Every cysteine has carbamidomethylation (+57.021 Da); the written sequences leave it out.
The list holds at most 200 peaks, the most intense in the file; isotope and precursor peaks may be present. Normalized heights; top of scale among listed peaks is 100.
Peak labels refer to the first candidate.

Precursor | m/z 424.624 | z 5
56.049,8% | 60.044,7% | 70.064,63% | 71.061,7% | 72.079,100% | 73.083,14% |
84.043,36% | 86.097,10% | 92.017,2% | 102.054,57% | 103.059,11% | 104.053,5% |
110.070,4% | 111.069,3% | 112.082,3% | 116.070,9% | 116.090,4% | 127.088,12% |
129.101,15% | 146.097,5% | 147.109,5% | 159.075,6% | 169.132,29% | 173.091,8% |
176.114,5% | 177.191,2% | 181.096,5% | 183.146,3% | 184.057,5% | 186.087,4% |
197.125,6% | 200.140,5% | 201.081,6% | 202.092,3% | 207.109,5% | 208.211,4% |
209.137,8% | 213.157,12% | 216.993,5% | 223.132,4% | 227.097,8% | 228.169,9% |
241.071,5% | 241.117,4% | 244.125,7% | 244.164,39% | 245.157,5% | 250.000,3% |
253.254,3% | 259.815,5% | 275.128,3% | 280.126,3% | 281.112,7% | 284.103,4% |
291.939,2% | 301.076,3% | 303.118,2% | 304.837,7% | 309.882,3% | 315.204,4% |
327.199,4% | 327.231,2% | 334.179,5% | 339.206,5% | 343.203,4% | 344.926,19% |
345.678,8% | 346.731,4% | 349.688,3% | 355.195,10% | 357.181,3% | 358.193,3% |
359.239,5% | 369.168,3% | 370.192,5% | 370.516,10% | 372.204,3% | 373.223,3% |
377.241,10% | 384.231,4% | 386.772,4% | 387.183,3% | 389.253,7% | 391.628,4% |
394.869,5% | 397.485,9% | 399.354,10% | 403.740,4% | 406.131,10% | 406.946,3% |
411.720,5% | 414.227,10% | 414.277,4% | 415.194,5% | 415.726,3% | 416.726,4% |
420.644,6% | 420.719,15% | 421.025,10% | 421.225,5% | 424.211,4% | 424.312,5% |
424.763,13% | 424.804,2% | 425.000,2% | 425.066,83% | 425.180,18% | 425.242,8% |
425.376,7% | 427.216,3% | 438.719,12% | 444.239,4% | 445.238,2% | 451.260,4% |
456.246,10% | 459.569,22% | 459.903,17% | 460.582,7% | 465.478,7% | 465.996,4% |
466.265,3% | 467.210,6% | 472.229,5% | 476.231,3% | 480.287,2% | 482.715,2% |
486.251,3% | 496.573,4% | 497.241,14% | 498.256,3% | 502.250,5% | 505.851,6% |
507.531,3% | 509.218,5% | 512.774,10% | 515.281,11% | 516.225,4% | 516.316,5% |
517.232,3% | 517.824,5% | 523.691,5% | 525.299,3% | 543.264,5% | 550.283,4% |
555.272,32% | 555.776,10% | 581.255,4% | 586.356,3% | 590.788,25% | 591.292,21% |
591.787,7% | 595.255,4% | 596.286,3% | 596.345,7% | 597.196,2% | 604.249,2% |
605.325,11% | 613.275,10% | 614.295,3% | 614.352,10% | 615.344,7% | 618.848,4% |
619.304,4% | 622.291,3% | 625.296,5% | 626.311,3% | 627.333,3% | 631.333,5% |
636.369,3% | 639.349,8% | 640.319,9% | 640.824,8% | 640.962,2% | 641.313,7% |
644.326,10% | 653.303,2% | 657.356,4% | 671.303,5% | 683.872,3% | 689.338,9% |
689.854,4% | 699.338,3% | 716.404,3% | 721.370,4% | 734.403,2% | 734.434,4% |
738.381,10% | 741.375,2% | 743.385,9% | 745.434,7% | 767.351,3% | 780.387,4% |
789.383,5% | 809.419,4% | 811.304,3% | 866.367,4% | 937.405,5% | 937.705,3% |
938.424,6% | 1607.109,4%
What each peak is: 244.164: y2; 502.250: y4; 738.381: y6; 555.272: y9++; 370.516: y9+++; 590.788: y10++; 640.319: y11++; 427.216: y11+++; 459.569: y12+++; 228.169: b2; 414.277: b4; 614.352: b6; 743.385: b7; 372.204: b7++; 420.719: b8++; 809.419: b15++; 129.101: y1-H2O; 355.195: y3-H2O; 780.387: y14-NH3++; 525.299: b5-H2O; 596.345: b6-H2O; 411.720: b8-H2O++; 586.356: a6; 421.025: precursor-H2O^5; 387.183: internal VSEA; 60.044: Imm-S; 70.064: Imm-P; 72.079: Imm-V; 84.043: Imm-E-H2O; 102.054: Imm-E; 110.070: Imm-H; 73.083: Imm-V M+1; 103.059: Imm-E M+1; 421.225: precursor-H2O^5 M+1; 459.903: y12+++ M+1; 555.776: y9++ M+1; 591.292: y10++ M+1; 640.824: y11++ M+1
Best hit: VKVSEAQ(deam)PVAAYHHVEEPK
P(correct): 90%
Not ruled out: VKVSEAQPVAAYHHVEEPK at M+1 (prob. 5%)
Deamidation and a 13C precursor both add about 1 Da.
Mods: deamidation on Q7
Molecular formula: C95H147N25O30
Theoretical neutral mass: 2118.0746 Da
Share of listed intensity explained: 40%
Bond coverage: 10 of 18
Source protein: Dehydrin ERD10 (L484_011671, W9RF95)
Measured neutral mass: 2118.084 Da
Order not shown by the fragments: V1-K2, V3-S4, E5-A6, A11-H13, H14-V15, P18-K19

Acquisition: The sample was sourced from Morus alba. Conditions of this sample: material: suspension culture cells; extract: total protein, phenol extraction, tryptic digest. The digestion used trypsin. Fragmentation by CID; spectra measured on 6550 iFunnel Q-TOF LC/MS.